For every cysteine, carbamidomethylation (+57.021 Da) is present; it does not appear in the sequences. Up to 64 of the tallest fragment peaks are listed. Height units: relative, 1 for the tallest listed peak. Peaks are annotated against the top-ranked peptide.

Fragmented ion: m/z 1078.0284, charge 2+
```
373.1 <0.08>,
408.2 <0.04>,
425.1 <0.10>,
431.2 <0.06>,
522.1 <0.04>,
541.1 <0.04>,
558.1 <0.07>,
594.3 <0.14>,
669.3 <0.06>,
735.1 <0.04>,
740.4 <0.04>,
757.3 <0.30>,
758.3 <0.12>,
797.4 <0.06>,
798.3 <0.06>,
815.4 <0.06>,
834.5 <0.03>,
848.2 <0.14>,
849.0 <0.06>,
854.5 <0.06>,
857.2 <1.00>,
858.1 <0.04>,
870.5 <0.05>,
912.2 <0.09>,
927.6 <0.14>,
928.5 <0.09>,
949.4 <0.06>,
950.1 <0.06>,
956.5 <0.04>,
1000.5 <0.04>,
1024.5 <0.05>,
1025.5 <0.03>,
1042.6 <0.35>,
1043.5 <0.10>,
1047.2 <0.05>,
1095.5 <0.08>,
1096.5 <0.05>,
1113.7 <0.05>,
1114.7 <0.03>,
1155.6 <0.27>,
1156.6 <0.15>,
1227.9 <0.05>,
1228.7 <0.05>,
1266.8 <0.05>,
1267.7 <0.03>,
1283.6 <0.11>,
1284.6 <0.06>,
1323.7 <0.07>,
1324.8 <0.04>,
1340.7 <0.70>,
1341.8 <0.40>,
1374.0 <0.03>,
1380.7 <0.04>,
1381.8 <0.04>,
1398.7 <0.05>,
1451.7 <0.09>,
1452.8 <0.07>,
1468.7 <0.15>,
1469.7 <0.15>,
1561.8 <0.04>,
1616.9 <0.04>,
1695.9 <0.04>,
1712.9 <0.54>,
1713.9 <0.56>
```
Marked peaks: 431.2: y4, 594.3: y5, 757.3: y6, 870.5: y7, 927.6: y8, 1042.6: y9, 1155.6: y10, 1283.6: y11, 1340.7: y12, 1468.7: y13, 735.1: y13(2+), 1712.9: y15, 857.2: y15(2+), 949.4: y17(2+), 815.4: b7, 1000.5: b9, 1113.7: b10, 1398.7: b13, 1561.8: b14, 740.4: y6-NH3, 1024.5: y9-H2O, 1323.7: y12-NH3, 1451.7: y13-NH3, 1695.9: y15-NH3, 912.2: y16-H2O(2+), 425.1: b4-H2O, 669.3: b6-H2O, 797.4: b7-H2O, 798.3: b7-NH3, 854.5: b8-H2O, 1095.5: b10-H2O, 1380.7: b13-H2O, 758.3: y6 iso1, 928.5: y8 iso1, 1043.5: y9 iso1, 1114.7: b10 iso1, 1156.6: y10 iso1, 1284.6: y11 iso1, 1324.8: y12-NH3 iso1, 1341.8: y12 iso1, 1452.8: y13-NH3 iso1, 1469.7: y13 iso1, 1713.9: y15 iso1
Possible peptides:
* EQGQPFQGQLS(fo)GLYYNGLK | highly likely
PTMs: formylation on S11 | Formula: C97H143N25O31 | Calculated monoisotopic mass: 2154.0382 Da | Error: +1.9 ppm | Observed mass: 2154.042 Da | Residues the ladder does not order: E1-Q2, G3-Q4, P5-F6, N16-K19

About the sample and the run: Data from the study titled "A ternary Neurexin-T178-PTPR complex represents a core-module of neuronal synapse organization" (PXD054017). The study covers Mus musculus and Rattus norvegicus. Conditions of this sample: material: brain membrane fraction; treatment: affinity purification with anti-NRX1-3; method: Orbitrap Elite, CID top10. Peptides were produced with trypsin as the protease. Which fragmentation method? CID. Expect fragment mass errors of up to 0.5 m/z.